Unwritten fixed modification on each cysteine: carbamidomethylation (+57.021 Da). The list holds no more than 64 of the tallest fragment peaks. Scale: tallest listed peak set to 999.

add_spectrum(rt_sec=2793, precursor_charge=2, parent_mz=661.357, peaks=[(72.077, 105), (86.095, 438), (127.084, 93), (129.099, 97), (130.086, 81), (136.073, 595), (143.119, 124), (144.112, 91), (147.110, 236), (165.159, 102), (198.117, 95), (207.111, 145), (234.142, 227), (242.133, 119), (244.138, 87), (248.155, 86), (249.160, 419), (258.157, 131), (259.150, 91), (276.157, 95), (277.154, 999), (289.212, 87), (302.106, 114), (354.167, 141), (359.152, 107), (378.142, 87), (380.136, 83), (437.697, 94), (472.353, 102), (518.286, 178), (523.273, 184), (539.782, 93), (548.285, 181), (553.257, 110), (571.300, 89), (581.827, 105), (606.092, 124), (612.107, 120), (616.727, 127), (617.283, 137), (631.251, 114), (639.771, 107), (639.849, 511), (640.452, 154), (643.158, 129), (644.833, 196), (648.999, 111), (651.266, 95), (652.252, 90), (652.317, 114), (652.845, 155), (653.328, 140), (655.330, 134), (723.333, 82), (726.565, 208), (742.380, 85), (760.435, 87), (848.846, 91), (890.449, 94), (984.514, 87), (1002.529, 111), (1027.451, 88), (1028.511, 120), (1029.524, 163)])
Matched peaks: none made
Top candidate: no confident match
Observed mass: 1320.699 Da

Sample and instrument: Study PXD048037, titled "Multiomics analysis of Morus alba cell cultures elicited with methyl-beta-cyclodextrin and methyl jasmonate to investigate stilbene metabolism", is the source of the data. Organism of origin: Morus alba. Morus alba cell suspension cultures were elicited with methyl-beta-cyclodextrin plus methyl jasmonate to study stilbene biosynthesis. Elicited and control cultures were sampled over a time course, and label-free proteomics was run at 24, 48 and 72 hours alongside RNA-seq used to reannotate the genome. Recorded for this sample: material: suspension culture cells; extract: total protein, phenol extraction, tryptic digest. Proteins were cut into peptides with trypsin. MS/MS on 6550 iFunnel Q-TOF LC/MS, fragmentation by CID.